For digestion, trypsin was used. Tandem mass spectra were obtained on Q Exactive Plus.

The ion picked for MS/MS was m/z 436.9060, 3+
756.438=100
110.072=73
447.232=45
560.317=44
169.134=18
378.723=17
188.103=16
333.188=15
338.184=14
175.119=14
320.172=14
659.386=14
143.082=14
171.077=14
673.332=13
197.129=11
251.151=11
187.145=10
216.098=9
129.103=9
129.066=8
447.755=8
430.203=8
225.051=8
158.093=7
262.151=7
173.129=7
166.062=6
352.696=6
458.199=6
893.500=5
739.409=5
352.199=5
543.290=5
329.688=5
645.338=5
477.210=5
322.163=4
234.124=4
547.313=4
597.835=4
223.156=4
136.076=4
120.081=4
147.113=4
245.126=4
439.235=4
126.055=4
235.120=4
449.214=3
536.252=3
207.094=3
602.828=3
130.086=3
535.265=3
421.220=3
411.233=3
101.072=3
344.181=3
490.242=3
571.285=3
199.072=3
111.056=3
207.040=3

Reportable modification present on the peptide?
None to report.

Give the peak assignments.
y1 +R: 175.119
y2 +S: 262.151
y3 +A: 333.188
y4 +N: 447.232
y5 +I: 560.317
y6 +V: 659.386
y7 +P: 756.438
y7 2+: 378.723
y8 +H: 893.500
y10 2+ +SI: 547.313
y11 2+ +T: 597.835
b2 +NT: 216.098
y1-NH3: 158.093
y2-NH3: 245.126
y4-NH3: 430.203
y5-NH3: 543.290
y7-NH3: 739.409
b2-NH3: 199.072
b5-H2O: 535.265
b5-NH3: 536.252
a2: 188.103
internal-PV-CO: 169.134
internal-PV: 197.129
internal-IH-CO: 223.156
internal-HP: 235.120
internal-IH: 251.151
internal-SIH-H2O: 320.172
internal-SIH: 338.184
internal-TSIH: 439.235
imm(H): 110.072

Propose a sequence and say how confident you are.
NTSIHPVINASR (99%)

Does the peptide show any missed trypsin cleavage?
There are none.